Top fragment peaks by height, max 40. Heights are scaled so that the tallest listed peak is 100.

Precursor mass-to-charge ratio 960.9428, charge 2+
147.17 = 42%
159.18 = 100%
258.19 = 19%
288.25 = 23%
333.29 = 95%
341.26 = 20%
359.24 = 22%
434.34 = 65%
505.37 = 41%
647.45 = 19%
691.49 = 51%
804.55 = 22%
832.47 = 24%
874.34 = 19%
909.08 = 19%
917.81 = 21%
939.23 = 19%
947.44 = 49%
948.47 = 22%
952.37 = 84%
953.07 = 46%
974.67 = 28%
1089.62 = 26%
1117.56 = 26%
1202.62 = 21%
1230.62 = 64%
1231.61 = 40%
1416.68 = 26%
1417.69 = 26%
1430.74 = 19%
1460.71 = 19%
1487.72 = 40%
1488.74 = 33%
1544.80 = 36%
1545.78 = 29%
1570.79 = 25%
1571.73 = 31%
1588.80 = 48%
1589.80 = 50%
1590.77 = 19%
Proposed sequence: SSTTNGFDDGIIWATWK and a sodium ion in place of a proton (+21.982 Da), position not fixed by the fragments - very likely
Precursor neutral mass: 1919.871 Da
Matched peaks:
ion	m/z
y1 or a2	147.17
Imm-W	159.18
b3-H2O	258.19
y2	333.29
b4-H2O	359.24
y3	434.34
y4	505.37
y5	691.49
y6	804.55
b8	832.47
y15++	874.34
y16++ or y7	917.81
b9	947.44
b9 M+1	948.47
p-H2O++	952.37
y8	974.67
y9	1089.62
b11	1117.56
a12	1202.62
b12	1230.62
b12 M+1	1231.61
b13	1416.68
b13 M+1	1417.69
y12	1430.74
b14	1487.72
b14 M+1	1488.74
y13	1544.80
y13 M+1	1545.78
b15-H2O	1570.79
b15-NH3	1571.73
b15	1588.80
b15 M+1	1589.80

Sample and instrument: Digestion of the proteins employed trypsin. Acquired on Orbitrap Fusion Lumos with HCD. The fragment scans are low resolution (about ±0.5 m/z).